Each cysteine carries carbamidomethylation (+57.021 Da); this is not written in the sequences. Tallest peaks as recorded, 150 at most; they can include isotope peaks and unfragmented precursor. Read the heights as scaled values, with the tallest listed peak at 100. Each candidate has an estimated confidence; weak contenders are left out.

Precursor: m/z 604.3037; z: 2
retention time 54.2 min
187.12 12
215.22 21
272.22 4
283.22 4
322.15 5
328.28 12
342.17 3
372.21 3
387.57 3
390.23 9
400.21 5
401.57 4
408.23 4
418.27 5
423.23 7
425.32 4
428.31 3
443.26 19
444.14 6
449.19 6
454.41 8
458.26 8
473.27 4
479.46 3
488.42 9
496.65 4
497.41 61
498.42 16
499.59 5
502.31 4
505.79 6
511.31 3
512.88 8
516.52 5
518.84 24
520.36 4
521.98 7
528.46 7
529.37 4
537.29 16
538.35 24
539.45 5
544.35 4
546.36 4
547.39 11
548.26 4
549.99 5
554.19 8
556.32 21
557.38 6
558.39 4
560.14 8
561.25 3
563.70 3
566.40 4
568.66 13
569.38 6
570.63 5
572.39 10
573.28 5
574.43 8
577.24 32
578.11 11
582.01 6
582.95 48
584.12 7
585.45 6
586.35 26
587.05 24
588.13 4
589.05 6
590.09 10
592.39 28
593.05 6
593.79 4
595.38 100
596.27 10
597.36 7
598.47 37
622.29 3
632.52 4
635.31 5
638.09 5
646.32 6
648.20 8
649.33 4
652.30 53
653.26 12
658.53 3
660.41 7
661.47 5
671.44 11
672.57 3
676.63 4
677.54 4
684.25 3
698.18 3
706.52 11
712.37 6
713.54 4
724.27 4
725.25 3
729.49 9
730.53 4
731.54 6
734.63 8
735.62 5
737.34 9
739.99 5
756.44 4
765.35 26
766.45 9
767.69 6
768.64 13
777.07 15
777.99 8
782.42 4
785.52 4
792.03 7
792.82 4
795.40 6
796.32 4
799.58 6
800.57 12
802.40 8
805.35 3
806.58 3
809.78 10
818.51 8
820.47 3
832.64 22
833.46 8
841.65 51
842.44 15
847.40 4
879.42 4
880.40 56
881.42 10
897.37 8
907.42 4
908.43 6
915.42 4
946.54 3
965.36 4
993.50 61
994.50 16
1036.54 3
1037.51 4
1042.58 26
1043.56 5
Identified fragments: 322.15 is y2, 423.23 is y3, 537.29 is y4, 652.30 is y5, 765.35 is y6, 880.40 is y7, 993.50 is y8, 497.41 is y8++, 215.22 is b2, 328.28 is b3, 443.26 is b4, 556.32 is b5, 671.44 is b6, 785.52 is b7, 1042.58 is b9, 635.31 is y5-NH3, 425.32 is b4-H2O, 538.35 is b5-H2O, 187.12 is a2, 595.38 is precursor-H2O++, 444.14 is b4 isotope, 539.45 is b5-H2O isotope, 557.38 is b5 isotope, 653.26 is y5 isotope, 672.57 is b6 isotope, 766.45 is y6 isotope, 881.42 is y7 isotope, 994.50 is y8 isotope, 1043.56 is b9 isotope
Interpretation: TLLDIDNTRM(ox)
Conf.: 0.99
Monoisotopic mass: 1206.5914 Da
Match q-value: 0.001
Protein: Keratin, type I cytoskeletal 9 (KRT9, P35527)
Location: 225-234
Species: Homo sapiens
Neutral mass: 1206.593 Da
Specificity: one end was not made by the enzyme
Order not shown by the fragments: T1-L2

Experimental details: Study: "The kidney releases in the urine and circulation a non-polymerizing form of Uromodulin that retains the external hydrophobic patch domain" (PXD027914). The sample derives from Homo sapiens. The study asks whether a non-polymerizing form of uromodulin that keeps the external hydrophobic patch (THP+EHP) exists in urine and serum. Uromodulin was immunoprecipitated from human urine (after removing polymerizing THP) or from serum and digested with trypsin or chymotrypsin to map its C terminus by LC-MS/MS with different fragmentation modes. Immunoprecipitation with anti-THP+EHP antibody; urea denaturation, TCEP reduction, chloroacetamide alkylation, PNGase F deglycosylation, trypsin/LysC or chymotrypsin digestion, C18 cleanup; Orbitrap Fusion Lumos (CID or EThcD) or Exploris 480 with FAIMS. Protein cleavage by trypsin. The experiment used CID for fragmentation. The fragment scans are low resolution (about ±0.5 m/z).